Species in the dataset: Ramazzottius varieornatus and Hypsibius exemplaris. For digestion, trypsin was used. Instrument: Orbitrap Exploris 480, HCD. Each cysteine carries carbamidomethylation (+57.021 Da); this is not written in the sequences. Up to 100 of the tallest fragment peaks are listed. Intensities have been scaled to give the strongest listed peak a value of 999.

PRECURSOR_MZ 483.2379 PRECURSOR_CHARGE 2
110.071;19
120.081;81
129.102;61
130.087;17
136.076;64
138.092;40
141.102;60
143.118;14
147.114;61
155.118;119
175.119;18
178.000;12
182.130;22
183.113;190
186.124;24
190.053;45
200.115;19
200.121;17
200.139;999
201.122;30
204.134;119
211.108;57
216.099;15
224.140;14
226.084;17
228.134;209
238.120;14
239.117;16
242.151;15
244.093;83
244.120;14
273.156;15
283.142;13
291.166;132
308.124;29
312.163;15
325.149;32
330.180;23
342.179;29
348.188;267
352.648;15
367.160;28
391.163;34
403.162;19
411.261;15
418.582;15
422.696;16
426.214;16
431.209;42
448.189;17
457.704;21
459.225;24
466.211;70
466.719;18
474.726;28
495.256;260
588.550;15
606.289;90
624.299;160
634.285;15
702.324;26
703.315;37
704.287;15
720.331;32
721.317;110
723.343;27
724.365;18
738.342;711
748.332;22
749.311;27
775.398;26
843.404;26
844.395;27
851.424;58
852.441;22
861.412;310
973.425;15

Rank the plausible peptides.
NLNEFGSGK
Est. probability: 99%
Also possible: none close

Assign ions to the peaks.
120.081 F immonium | 129.102 y1-H2O+ | 130.087 y1-NH3+ | 147.114 y1+ | 186.124 y2-H2O+ | 200.139 a2+ | 204.134 y2+ | 211.108 b2-NH3+ | 216.099 internal NE-CO | 226.084 internal NE-H2O | 228.134 b2+ | 244.093 internal NE | 273.156 y3-H2O+ | 291.166 y3+ | 325.149 b3-NH3+ | 330.180 y4-H2O+ | 342.179 b3+ | 348.188 y4+ | 391.163 internal NEF | 426.214 y8++ | 474.726 prec-NH3++ | 495.256 y5+ | 606.289 y6-H2O+ | 624.299 y6+ | 720.331 y7-H2O+ | 721.317 y7-NH3+ | 738.342 y7+ | 851.424 y8+